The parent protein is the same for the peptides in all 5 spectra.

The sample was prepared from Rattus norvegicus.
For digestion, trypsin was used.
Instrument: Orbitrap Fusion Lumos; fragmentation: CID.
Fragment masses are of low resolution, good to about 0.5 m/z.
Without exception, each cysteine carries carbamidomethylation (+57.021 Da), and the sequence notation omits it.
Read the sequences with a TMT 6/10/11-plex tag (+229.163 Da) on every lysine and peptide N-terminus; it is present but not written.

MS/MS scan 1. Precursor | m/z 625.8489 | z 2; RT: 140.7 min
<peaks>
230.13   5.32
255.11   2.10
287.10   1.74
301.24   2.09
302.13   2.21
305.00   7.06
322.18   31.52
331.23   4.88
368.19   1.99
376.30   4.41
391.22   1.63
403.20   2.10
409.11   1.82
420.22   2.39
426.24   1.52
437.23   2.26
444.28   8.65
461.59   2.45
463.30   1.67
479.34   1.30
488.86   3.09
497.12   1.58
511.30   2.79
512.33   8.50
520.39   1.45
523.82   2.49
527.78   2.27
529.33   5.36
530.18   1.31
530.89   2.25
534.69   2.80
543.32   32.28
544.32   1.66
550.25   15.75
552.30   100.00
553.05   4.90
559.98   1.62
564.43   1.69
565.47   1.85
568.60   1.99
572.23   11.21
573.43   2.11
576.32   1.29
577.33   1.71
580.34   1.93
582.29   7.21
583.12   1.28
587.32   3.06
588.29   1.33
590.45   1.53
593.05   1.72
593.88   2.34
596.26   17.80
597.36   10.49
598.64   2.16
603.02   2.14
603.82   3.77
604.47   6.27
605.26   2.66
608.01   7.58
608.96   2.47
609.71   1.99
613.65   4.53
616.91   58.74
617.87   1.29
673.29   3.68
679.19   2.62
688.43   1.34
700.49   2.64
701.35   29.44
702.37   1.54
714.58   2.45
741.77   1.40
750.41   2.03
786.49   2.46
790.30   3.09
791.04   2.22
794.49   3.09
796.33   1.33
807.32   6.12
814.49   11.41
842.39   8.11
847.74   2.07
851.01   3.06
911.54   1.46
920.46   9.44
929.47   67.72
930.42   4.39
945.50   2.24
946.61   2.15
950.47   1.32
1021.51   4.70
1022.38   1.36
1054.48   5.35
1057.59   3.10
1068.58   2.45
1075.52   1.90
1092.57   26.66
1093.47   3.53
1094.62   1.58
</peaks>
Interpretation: TIQELDRF
Probability correct: 99%
Close rivals: -
Labelled peaks:
322.18,y2
331.23,b1
420.22,y3-NH3
437.23,y3
444.28,b2
543.32,b7^2
550.25,y4
572.23,b3
616.91,prec-H2O^2
701.35,b4
702.37,b4 M+1
786.49,a5
790.30,y6-NH3
807.32,y6
814.49,b5
920.46,y7
929.47,b6
930.42,b6 M+1
1057.59,a7
1068.58,b7-NH3

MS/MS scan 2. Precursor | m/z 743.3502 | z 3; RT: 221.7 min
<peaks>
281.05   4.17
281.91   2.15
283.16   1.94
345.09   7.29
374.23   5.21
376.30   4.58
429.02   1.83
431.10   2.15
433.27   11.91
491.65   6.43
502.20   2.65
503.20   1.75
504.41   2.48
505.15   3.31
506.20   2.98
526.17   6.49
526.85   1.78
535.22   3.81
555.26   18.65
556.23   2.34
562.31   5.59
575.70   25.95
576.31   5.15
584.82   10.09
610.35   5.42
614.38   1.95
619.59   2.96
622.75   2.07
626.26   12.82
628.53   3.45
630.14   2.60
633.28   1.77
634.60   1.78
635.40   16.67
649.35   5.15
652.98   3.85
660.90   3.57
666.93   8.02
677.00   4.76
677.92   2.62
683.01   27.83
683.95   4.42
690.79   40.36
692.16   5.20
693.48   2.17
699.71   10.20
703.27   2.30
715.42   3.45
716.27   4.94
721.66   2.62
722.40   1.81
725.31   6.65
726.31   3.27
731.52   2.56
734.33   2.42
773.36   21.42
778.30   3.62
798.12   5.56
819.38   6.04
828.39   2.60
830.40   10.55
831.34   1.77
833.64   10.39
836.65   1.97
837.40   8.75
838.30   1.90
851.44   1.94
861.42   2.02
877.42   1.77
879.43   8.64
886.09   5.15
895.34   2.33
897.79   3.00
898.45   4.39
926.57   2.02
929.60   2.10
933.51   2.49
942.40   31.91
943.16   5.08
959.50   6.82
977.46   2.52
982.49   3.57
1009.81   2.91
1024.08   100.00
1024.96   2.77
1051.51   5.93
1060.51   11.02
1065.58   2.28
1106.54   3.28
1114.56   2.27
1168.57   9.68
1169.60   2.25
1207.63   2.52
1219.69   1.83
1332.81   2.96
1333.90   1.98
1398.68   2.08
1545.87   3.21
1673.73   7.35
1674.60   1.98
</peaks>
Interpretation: TACQEYSVTEFQPLYY
Probability correct: 99%
Close rivals: -
Labelled peaks:
345.09,y2
374.23,a2
555.26,y4
556.23,y4 M+1
562.31,b3
575.70,b8-H2O^2
584.82,b8^2
626.26,b9-H2O^2
635.40,b9^2
690.79,b10-H2O^2
699.71,b10^2
773.36,b11^2
819.38,b5
828.39,b12-H2O^2
830.40,y6
831.34,y6 M+1
837.40,b12^2
886.09,b13^2
942.40,b14^2
959.50,y7
982.49,b6
1024.08,b15^2
1051.51,b7-H2O
1060.51,y8
1168.57,b8
1169.60,b8 M+1
1398.68,b10
1673.73,b12
1674.60,b12 M+1

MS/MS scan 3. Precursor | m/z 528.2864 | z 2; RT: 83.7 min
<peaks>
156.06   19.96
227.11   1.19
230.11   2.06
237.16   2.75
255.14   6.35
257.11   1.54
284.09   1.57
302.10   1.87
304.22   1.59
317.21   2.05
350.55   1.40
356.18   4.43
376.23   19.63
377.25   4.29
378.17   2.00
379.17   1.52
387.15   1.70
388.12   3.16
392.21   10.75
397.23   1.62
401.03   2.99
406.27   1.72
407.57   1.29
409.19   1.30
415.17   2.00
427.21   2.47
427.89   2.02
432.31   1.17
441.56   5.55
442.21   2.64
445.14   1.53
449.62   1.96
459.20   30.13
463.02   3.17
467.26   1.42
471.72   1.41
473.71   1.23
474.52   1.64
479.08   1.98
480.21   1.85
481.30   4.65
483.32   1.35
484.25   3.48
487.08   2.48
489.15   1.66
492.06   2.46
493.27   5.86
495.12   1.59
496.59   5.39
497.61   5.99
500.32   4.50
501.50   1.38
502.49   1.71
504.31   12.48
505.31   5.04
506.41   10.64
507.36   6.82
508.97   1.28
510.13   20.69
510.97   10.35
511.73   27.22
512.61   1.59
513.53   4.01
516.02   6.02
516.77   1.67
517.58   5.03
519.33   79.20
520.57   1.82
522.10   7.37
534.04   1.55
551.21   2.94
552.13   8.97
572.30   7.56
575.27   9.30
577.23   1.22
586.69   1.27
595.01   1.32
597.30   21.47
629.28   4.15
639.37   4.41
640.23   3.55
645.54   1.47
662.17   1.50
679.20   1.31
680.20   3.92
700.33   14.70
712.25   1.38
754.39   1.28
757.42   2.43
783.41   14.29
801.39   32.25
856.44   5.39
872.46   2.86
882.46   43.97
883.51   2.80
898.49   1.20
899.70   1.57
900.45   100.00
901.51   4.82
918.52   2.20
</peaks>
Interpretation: NDIGATVH
Probability correct: 99%
Close rivals: -
Labelled peaks:
156.06,y1
237.16,y2-H2O
255.14,y2
356.18,y3
427.21,y4
442.21,b2-NH3
459.20,b2
484.25,y5
519.33,prec-H2O^2
572.30,b3
597.30,y6
629.28,b4
700.33,b5
783.41,b6-H2O
801.39,b6
872.46,a7
882.46,b7-H2O
900.45,b7
901.51,b7 M+1

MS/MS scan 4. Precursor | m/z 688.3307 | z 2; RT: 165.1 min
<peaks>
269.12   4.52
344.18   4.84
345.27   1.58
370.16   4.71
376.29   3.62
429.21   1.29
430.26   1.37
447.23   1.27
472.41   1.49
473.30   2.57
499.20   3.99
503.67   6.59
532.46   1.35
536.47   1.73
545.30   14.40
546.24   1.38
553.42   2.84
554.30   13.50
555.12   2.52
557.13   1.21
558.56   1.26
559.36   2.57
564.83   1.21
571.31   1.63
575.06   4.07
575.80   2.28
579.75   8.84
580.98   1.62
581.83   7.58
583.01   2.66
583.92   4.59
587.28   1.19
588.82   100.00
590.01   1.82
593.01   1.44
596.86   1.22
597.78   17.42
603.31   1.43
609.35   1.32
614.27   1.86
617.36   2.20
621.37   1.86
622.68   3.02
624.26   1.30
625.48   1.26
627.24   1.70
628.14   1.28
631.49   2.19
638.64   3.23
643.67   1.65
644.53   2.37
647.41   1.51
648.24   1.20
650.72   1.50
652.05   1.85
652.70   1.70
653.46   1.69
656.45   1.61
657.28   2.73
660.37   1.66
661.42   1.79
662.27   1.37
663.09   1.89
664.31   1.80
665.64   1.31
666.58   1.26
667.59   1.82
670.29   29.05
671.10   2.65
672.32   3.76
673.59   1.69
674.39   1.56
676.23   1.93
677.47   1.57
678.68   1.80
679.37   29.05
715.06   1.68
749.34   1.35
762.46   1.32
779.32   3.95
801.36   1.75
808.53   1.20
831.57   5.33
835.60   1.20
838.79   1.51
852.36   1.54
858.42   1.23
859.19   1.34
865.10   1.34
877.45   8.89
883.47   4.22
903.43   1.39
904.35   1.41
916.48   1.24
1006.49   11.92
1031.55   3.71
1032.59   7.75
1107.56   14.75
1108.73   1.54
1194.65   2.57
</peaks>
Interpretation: LSDFGQETSY
Probability correct: 99%
Close rivals: -
Labelled peaks:
269.12,y2
370.16,y3
499.20,y4
545.30,b3
546.24,b3 M+1
679.37,prec-H2O^2
877.45,b6
1006.49,b7
1107.56,b8
1108.73,b8 M+1
1194.65,b9

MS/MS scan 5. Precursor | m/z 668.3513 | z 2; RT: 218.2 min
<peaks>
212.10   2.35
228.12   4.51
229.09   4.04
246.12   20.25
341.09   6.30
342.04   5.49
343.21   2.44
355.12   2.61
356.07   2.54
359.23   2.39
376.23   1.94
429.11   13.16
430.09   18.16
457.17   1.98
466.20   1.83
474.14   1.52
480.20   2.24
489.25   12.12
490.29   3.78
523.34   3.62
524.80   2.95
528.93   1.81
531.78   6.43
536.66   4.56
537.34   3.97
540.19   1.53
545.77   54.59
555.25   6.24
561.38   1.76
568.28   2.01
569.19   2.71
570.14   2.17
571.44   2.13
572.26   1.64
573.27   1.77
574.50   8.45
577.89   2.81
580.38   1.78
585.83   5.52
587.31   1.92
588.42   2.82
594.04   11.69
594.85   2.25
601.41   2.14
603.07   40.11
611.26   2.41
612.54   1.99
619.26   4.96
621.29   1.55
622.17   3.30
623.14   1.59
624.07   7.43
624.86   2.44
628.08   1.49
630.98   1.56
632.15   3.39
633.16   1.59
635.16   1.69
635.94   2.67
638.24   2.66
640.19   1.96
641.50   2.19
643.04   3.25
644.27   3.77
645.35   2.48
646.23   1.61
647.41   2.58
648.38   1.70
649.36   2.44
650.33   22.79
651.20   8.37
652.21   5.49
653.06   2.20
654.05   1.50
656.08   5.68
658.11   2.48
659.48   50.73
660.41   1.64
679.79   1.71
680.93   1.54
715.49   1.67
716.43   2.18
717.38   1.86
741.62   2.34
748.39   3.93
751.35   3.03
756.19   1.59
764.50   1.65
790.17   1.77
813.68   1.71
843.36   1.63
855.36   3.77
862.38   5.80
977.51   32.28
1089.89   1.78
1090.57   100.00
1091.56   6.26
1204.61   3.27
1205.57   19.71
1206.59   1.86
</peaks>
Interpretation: LFEENDINL
Probability correct: 99%
Close rivals: -
Labelled peaks:
228.12,y2-H2O
246.12,y2
343.21,b1
359.23,y3
490.29,b2
588.42,y5
601.41,b3-H2O
619.26,b3
659.48,prec-H2O^2
748.39,b4
862.38,b5
977.51,b6
1090.57,b7
1091.56,b7 M+1
1204.61,b8

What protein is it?
Phenylalanine-4-hydroxylase (Pah, P04176).

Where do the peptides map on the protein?
LSDFGQETSY (15-24), LFEENDINL (54-62), NDIGATVH (100-107), TIQELDRF (124-131), TACQEYSVTEFQPLYY (372-387).

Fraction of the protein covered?
That is 51 of 453 residues, so 11%.